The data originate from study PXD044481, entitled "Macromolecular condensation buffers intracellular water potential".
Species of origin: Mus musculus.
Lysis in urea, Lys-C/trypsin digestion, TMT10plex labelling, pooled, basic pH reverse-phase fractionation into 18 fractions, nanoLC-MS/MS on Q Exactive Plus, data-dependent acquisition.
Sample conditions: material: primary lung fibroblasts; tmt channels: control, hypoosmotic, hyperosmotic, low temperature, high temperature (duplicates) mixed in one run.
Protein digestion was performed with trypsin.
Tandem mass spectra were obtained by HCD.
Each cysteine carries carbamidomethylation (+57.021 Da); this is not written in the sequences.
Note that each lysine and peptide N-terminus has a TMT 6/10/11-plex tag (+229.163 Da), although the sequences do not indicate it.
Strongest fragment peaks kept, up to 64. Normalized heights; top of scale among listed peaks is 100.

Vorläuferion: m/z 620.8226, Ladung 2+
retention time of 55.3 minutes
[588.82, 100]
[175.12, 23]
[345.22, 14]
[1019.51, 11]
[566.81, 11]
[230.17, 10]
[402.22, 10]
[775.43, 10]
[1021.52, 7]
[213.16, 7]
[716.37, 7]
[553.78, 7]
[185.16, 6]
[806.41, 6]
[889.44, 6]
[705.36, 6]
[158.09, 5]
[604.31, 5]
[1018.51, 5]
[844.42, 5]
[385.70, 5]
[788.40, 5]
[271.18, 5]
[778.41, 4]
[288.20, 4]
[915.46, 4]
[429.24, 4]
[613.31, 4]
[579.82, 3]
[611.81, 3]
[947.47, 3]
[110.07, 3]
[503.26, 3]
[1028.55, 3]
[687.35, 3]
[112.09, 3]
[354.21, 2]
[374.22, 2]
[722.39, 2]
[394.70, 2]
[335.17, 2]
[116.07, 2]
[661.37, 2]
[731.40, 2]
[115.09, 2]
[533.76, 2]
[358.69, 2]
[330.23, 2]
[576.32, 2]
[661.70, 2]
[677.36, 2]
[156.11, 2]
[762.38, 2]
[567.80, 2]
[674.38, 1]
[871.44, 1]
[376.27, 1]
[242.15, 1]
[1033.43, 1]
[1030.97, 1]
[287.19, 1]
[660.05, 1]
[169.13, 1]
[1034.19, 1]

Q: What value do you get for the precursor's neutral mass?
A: 1239.631 Da [(m/z − 1.00728) × 2].

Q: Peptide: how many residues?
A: The peptide has 9 residues.

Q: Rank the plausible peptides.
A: GDTTTTM(+15.99)LR (confidence 0.99)

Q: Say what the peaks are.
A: {"112.09": "R-NH3 immonium", "158.09": "y1-NH3", "175.12": "y1", "230.17": "intact tag", "271.18": "y2-NH3", "287.19": "b1", "288.20": "y2", "374.22": "a2", "402.22": "b2", "503.26": "b3", "576.32": "a4", "588.82": "precursor-CH4SO 2+", "604.31": "b4", "611.81": "precursor-H2O 2+", "674.38": "y6-CH4SO", "677.36": "a5", "687.35": "b5-H2O", "705.36": "b5", "775.43": "y7-CH4SO", "778.41": "a6", "788.40": "b6-H2O", "806.41": "b6", "889.44": "b7-CH4SO"}

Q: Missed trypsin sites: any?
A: None were missed.

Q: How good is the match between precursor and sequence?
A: The expected m/z is 620.8239, making the error -2.0 ppm.

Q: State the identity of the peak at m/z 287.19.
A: Ion b1 is the peak at m/z 287.19: the first residue (G), charge 1+.

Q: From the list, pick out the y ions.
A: y1 and y2.